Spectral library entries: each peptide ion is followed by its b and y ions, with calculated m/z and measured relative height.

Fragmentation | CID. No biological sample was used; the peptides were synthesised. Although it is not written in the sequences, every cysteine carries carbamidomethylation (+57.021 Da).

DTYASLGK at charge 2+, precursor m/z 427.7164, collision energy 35
147.113 1 y1
204.134 4 y2
217.082 30 b2
238.147 1 y5²⁺
317.218 3 y3
319.679 7 y6²⁺
370.203 3 y7²⁺
380.145 6 b3
404.250 15 y4
451.182 6 b4
475.287 43 y5
538.214 1 b5
638.351 100 y6
651.298 2 b6
708.320 1 b7
739.398 1 y7

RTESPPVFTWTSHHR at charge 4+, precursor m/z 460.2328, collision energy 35
175.119 2 y1
194.103 1 b3²⁺
213.110 1 y5³⁺
225.122 1 y3²⁺
237.619 1 b4²⁺
258.156 2 b2
268.638 1 y4²⁺
275.137 1 y6³⁺
286.145 18 b5²⁺
308.819 1 y7³⁺
312.178 1 y2
319.162 2 y5²⁺
334.672 36 b6²⁺
357.842 10 y8³⁺
384.206 14 b7²⁺
387.199 5 b3
412.202 9 y6²⁺
423.216 16 y10³⁺
474.231 41 b4
484.577 4 y12³⁺
508.264 2 b9²⁺
527.592 7 y13³⁺
536.260 53 y8²⁺
536.269 53 y4
555.271 2 b14³⁺
561.274 2 y14³⁺
571.283 6 b5
585.794 31 y9²⁺
601.304 1 b10²⁺
634.320 100 y10²⁺
637.316 3 y5
668.336 1 b6
682.847 8 y11²⁺
695.344 1 b12²⁺
726.363 1 y12²⁺
763.873 1 b13²⁺
767.405 4 b7
790.884 1 y13²⁺
823.396 1 y6
914.473 1 b8

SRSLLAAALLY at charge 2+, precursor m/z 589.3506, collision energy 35
182.081 2 y1
244.140 1 b2
279.174 1 b5²⁺
295.165 12 y2
331.172 1 b3
350.211 1 b7²⁺
385.730 6 b8²⁺
408.249 3 y3
442.272 53 b9²⁺
444.257 1 b4
479.286 4 y4
498.814 100 b10²⁺
545.835 1 y10²⁺
550.324 4 y5
557.341 3 b5
621.361 2 y6
628.378 4 b6
699.415 8 b7
734.445 1 y7
770.452 24 b8
847.529 1 y8
883.536 54 b9
934.561 1 y9
996.620 8 b10
1090.662 1 y10

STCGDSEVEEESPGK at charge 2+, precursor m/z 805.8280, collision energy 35
301.187 28 y3
349.118 2 b3
388.177 33 y7²⁺
388.219 33 y4
406.139 2 b4
517.262 11 y5
521.166 10 b5
545.749 1 y10²⁺
603.262 1 y11²⁺
608.198 4 b6
646.304 27 y6
711.788 100 y13²⁺
737.241 10 b7
762.312 8 y14²⁺
775.347 49 y7
836.309 12 b8
874.415 32 y8
965.352 12 b9
1003.458 16 y9
1090.490 33 y10
1094.394 7 b10
1205.517 20 y11
1223.437 26 b11
1262.538 29 y12
1310.469 25 b12
1407.522 1 b13
1422.569 6 y13
1464.543 3 b14

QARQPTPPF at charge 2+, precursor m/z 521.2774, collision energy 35
166.086 2 y1
200.103 1 b2
263.139 7 y2
291.161 1 b5²⁺
341.685 1 b6²⁺
356.204 3 b3
360.192 100 y3
390.212 2 b7²⁺
421.730 2 y7²⁺
457.248 1 y8²⁺
461.239 1 y4
484.263 4 b4
558.292 3 y5
581.315 1 b5
682.363 58 b6
686.351 1 y6
779.416 1 b7
842.452 2 y7
876.469 1 b8
913.489 1 y8

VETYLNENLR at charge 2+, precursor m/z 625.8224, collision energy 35
175.119 1 y1
229.118 30 b2
288.203 7 y2
323.169 1 y5²⁺
330.166 17 b3
379.711 2 y6²⁺
402.246 22 y3
461.243 3 y7²⁺
493.229 22 b4
511.767 64 y8²⁺
531.289 27 y4
576.288 8 y9²⁺
606.313 26 b5
645.331 100 y5
720.356 7 b6
758.416 77 y6
849.399 6 b7
921.479 46 y7
963.442 3 b8
1022.527 100 y8
1076.526 7 b9
1151.569 2 y9

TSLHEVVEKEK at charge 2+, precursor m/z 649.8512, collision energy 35
189.087 1 b2
276.155 15 y2
302.171 2 b3
334.174 1 b6²⁺
366.219 4 y6²⁺
383.708 1 b7²⁺
404.250 30 y3
439.230 24 b4
448.230 1 b8²⁺
499.269 100 y8²⁺
512.277 4 b9²⁺
533.293 27 y4
555.811 71 y9²⁺
568.273 52 b5
576.798 34 b10²⁺
599.327 25 y10²⁺
632.361 58 y5
667.341 30 b6
731.430 57 y6
766.409 34 b7
860.472 92 y7
895.452 56 b8
997.531 42 y8
1023.547 20 b9
1110.615 6 y9
1152.589 20 b10
1197.647 1 y10

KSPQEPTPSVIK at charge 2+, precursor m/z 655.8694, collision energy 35
216.134 2 b2
260.197 4 y2
313.187 1 b3
359.265 1 y3
371.229 2 y7²⁺
384.698 1 b7²⁺
433.224 1 b8²⁺
435.750 1 y8²⁺
441.246 1 b4
446.297 1 y4
476.740 1 b9²⁺
499.779 2 y9²⁺
526.275 2 b10²⁺
543.350 9 y5
548.306 100 y10²⁺
570.288 7 b5
582.817 6 b11²⁺
591.822 35 y11²⁺
644.398 1 y6
667.341 1 b6
741.451 52 y7
768.389 3 b7
865.441 1 b8
870.493 19 y8
952.473 2 b9
998.552 4 y9
1051.542 13 b10
1095.604 28 y10
1164.626 15 b11
1182.636 13 y11

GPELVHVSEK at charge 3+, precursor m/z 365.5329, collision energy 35
147.113 7 y1
155.081 24 b2
182.097 1 y3²⁺
231.632 1 y4²⁺
276.155 1 y2
284.124 11 b3
300.161 15 y5²⁺
317.171 9 b6²⁺
349.695 33 y6²⁺
363.187 1 y3
397.208 4 b4
406.237 32 y7²⁺
410.222 1 b8²⁺
462.256 70 y4
470.759 100 y8²⁺
474.743 5 b9²⁺
496.277 2 b5
519.285 8 y9²⁺
599.315 9 y5
633.336 2 b6
698.383 4 y6
732.404 1 b7
811.467 1 y7
819.436 1 b8

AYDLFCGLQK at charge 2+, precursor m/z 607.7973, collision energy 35
235.108 15 b2
275.171 7 y2
303.157 2 y5²⁺
350.135 53 b3
376.692 4 y6²⁺
388.255 5 y3
433.234 2 y7²⁺
445.277 30 y4
463.219 25 b4
490.747 9 y8²⁺
572.279 13 y9²⁺
610.287 1 b5
752.376 100 y6
770.318 20 b6
827.339 4 b7
865.460 34 y7
940.423 17 b8
980.487 74 y8
1068.482 33 b9
1143.550 1 y9

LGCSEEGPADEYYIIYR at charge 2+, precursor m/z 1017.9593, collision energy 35
331.143 4 b3
338.182 20 y2
418.175 1 b4
451.266 40 y3
547.218 6 b5
564.350 31 y4
603.295 1 y9²⁺
651.822 1 y10²⁺
676.261 14 b6
680.333 2 y11²⁺
727.414 28 y5
733.282 10 b7
744.854 2 y12²⁺
809.375 1 y13²⁺
830.335 1 b8
852.891 1 y14²⁺
890.477 22 y6
901.372 10 b9
932.907 11 y15²⁺
961.417 4 y16²⁺
1019.520 1 y7
1134.547 25 y8
1145.442 5 b11
1205.584 5 y9
1302.636 74 y10
1308.505 10 b12
1359.658 100 y11
1471.568 14 b13
1488.701 37 y12
1584.652 19 b14
1617.743 7 y13
1697.736 15 b15
1704.775 8 y14
1860.800 5 b16

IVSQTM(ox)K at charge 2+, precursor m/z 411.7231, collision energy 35
147.113 3 y1
213.160 26 b2
262.131 1 y4²⁺
294.148 3 y2
300.192 1 b3
305.647 2 y5²⁺
355.181 3 y6²⁺
395.196 6 y3
428.250 1 b4
523.254 2 y4
529.298 6 b5
610.286 100 y5
676.333 2 b6
709.355 5 y6

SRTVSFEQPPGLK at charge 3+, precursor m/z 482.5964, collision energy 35
147.113 4 y1
159.113 1 y3²⁺
173.098 2 b3²⁺
222.632 1 b4²⁺
244.140 2 b2
256.166 14 y5²⁺
260.197 4 y2
266.148 1 b5²⁺
317.218 4 y3
320.195 11 y6²⁺
339.682 5 b6²⁺
345.188 1 b3
384.716 13 y7²⁺
404.203 48 b7²⁺
414.271 6 y4
444.257 11 b4
458.250 7 y8²⁺
468.233 67 b8²⁺
501.766 4 y9²⁺
511.324 100 y5
516.759 2 b9²⁺
531.289 15 b5
551.301 2 y10²⁺
565.285 3 b10²⁺
593.796 3 b11²⁺
601.824 9 y11²⁺
639.382 33 y6
650.338 7 b12²⁺
678.357 19 b6
768.425 7 y7
807.400 10 b7
915.493 1 y8
935.458 5 b8
1002.525 1 y9
1202.642 1 y11

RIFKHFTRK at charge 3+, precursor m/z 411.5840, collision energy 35
147.113 1 y1
152.111 1 y2²⁺
209.134 1 b3²⁺
270.192 2 b2
273.182 5 b4²⁺
276.169 5 y4²⁺
303.214 2 y2
341.711 8 b5²⁺
344.698 100 y5²⁺
404.262 17 y3
415.245 1 b6²⁺
417.261 8 b3
482.280 4 y7²⁺
538.822 1 y8²⁺
545.356 62 b4
551.330 44 y4
682.415 1 b5
688.389 9 y5
816.484 1 y6
930.531 1 b7
963.552 1 y7